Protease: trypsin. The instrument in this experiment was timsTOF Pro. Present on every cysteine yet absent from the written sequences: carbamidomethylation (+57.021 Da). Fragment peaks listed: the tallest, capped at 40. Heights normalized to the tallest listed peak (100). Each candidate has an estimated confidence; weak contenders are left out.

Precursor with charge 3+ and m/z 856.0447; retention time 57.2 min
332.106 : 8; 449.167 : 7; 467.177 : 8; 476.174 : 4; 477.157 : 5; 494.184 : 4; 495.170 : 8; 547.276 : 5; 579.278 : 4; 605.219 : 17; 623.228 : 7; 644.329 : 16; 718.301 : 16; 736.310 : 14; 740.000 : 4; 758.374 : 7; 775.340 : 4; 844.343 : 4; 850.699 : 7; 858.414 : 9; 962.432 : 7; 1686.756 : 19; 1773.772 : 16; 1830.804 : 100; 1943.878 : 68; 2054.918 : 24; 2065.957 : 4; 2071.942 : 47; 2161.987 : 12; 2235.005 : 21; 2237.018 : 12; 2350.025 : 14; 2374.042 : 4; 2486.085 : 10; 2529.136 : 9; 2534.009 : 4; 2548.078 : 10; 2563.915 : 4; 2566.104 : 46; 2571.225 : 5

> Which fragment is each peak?
- 547.276: y3 +WWR
- 644.329: y4 +P
- 758.374: y5 +N
- 1686.756: y13
- 1773.772: y14 +S
- 1830.804: y15 +G
- 1943.878: y16 +L
- 2071.942: y17 +Q
- 2235.005: y18 +Y
- 2350.025: y19 +D
- 332.106: b3 +ESD
- 495.170: b4 +Y
- 623.228: b5 +Q
- 736.310: b6 +L
- 2054.918: y17-NH3
- 477.157: b4-H2O
- 605.219: b5-H2O
- 718.301: b6-H2O
- 467.177: a4
- 2566.104: p
- 494.184: int(SDYQ)

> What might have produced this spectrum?
ESDYQLGSCTHTAQETNPWWR (near certain, 99%)

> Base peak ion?
mz=1830.804; ion=y15; description=the last 15 residues (GSCTHTAQETNPWWR), charge 1+

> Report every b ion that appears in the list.
b3, b4, b5 and b6.